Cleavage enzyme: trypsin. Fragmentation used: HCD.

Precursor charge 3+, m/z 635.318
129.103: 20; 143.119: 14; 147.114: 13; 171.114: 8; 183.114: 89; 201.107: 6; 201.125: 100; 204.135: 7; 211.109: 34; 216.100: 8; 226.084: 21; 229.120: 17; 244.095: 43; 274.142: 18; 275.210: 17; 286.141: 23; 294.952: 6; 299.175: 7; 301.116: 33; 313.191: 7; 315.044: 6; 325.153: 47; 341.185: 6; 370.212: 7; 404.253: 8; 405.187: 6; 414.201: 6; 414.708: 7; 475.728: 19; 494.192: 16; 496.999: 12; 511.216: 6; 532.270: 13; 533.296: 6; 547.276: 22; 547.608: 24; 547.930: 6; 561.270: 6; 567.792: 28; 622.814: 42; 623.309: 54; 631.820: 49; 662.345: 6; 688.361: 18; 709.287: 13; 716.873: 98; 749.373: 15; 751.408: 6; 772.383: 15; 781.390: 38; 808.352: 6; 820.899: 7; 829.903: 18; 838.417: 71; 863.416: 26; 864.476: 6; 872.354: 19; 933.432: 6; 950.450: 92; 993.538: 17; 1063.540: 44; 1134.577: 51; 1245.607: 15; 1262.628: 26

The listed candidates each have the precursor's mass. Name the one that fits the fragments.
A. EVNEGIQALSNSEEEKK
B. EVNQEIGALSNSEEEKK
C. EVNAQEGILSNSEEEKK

The answer is A.

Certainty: near certain, 99%
Fragment assignments: y1-18 (129.103), int. GI-28 (143.119), y1 (147.114), int. GI (171.114), a2 (201.125), b2-18 (211.109), int. NE-28 (216.100), int. NE-18 (226.084), b2 (229.120), int. NE (244.095), y2 (275.210), int. GIQ (299.175), int. NEG (301.116), int. IQA (313.191), b3-18 (325.153), int. GIQA (370.212), y3 (404.253), int. NEGI (414.201), y8^2 (475.728), b5-18 (511.216), y9^2 (532.270), y4 (533.296), y10^2 (567.792), y11-18^2 (622.814), y11-17^2 (623.309), y11^2 (631.820), y5 (662.345), y12^2 (688.361), y13^2 (716.873), y6 (749.373), y14-18^2 (772.383), y14^2 (781.390), y15-17^2 (829.903), y15^2 (838.417), y7 (863.416), y8-17 (933.432), y8 (950.450), y9 (1063.540), y10 (1134.577), y11-17 (1245.607), y11 (1262.628)